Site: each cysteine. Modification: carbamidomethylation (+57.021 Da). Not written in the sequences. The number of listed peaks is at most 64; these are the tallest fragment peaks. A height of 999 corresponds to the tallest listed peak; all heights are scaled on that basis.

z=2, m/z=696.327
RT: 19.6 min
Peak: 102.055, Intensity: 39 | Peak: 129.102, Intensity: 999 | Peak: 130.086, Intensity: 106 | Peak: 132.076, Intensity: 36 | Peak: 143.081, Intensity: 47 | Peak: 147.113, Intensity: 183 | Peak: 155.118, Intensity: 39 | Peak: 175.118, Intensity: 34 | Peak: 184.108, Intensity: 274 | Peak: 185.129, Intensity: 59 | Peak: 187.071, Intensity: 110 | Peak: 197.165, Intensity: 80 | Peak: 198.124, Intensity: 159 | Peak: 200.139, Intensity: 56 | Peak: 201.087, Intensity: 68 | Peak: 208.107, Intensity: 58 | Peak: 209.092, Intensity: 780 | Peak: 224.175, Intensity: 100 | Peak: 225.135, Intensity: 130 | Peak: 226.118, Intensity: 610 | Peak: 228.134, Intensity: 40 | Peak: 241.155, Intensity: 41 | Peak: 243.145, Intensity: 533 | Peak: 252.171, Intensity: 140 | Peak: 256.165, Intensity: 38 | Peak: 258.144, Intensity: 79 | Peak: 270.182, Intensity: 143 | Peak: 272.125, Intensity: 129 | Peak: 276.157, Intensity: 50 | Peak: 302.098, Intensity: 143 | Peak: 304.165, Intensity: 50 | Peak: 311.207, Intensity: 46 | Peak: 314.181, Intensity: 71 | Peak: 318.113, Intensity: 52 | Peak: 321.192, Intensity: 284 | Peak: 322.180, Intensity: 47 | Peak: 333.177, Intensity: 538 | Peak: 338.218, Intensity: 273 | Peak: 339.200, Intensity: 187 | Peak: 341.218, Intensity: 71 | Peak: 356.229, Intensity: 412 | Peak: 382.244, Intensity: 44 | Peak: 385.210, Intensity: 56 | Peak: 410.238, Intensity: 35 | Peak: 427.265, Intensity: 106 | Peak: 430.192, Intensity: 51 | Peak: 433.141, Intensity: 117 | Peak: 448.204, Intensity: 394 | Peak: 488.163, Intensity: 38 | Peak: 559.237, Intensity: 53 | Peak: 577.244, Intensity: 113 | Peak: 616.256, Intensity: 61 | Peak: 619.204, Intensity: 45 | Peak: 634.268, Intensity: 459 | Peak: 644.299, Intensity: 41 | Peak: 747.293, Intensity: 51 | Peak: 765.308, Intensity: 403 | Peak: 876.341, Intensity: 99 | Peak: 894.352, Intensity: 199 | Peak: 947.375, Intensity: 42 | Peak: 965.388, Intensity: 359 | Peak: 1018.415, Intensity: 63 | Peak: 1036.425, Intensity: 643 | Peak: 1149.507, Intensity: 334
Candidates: {"NKLAAEMGEDGEK": "99%"}
Mods: none | Formula: C56H94N16O23S | Cleavages seen: 11 of 12 | Precursor neutral mass: 1390.639 Da | Order taken from the database: N1-K2
Peak annotations:
m/z 102.06: imm. E
m/z 129.10: y(1)-H2O+
m/z 130.09: y(1)-NH3+
m/z 143.08: AA internal
m/z 147.11: y(1)+
m/z 185.13: LA internal
m/z 187.07: GE internal
m/z 201.09: AE internal
m/z 225.14: b(2)-H2O+
m/z 226.12: b(2)-NH3+
m/z 243.15: b(2)+
m/z 256.17: LAA internal
m/z 258.14: y(2)-H2O+
m/z 272.13: AAE internal
m/z 276.16: y(2)+
m/z 302.10: GED internal
m/z 318.11: EMG internal
m/z 333.18: y(3)+
m/z 338.22: b(3)-H2O+
m/z 339.20: b(3)-NH3+
m/z 356.23: b(3)+
m/z 385.21: LAAE internal
m/z 410.24: b(4)-NH3+
m/z 427.27: b(4)+
m/z 430.19: y(4)-H2O+
m/z 433.14: MGED internal
m/z 448.20: y(4)+
m/z 559.24: y(5)-H2O+
m/z 577.24: y(5)+
m/z 616.26: y(6)-H2O+
m/z 634.27: y(6)+
m/z 747.29: y(7)-H2O+
m/z 765.31: y(7)+
m/z 876.34: y(8)-H2O+
m/z 894.35: y(8)+
m/z 947.38: y(9)-H2O+
m/z 965.39: y(9)+
m/z 1018.42: y(10)-H2O+
m/z 1036.43: y(10)+
m/z 1149.51: y(11)+

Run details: Sample details: run type: standard. Ions fragmented via HCD. Source: synthetic peptides.